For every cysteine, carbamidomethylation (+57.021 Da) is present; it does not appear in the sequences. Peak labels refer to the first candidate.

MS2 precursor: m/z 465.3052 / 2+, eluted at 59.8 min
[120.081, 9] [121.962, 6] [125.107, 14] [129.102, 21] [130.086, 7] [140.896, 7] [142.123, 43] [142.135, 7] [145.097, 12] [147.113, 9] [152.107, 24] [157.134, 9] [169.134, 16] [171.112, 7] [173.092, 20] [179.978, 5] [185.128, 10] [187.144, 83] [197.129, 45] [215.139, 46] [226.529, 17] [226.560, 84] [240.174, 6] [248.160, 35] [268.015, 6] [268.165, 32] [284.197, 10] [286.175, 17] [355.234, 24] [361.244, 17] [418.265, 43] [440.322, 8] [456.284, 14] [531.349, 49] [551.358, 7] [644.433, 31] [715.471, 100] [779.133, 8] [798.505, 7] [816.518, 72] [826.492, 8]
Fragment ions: 147.11 -> y1 +K; 248.16 -> y2 +T; 361.24 -> y3 +L; 418.27 -> y4 +G; 531.35 -> y5 +L; 644.43 -> y6 +L; 715.47 -> y7 +A; 816.52 -> y8 +T; 215.14 -> b2 +LT; 286.18 -> b3 +A; 129.10 -> y1-H2O; 130.09 -> y1-NH3; 798.51 -> y8-H2O; 197.13 -> b2-H2O; 268.17 -> b3-H2O; 551.36 -> b6-H2O; 187.14 -> a2; 145.10 -> internal TA-CO; 157.13 -> internal AL-CO; 171.11 -> internal LG; 173.09 -> internal TA; 185.13 -> internal AL; 284.20 -> internal LLG; 355.23 -> internal ALLG
Rank 1: LTALLGLTK
Estimated confidence: very high
Molecular formula: C43H80N10O12
Theoretical neutral mass: 928.5957 Da
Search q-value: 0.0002
Observed mass: 928.596 Da
Stretches of unproven order: none

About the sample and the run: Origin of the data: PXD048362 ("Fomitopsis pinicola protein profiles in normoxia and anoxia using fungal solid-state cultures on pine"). The sample was obtained from Fomitopsis pinicola. Proteins were proteolysed with trypsin. Analysis was carried out on Orbitrap Exploris 480.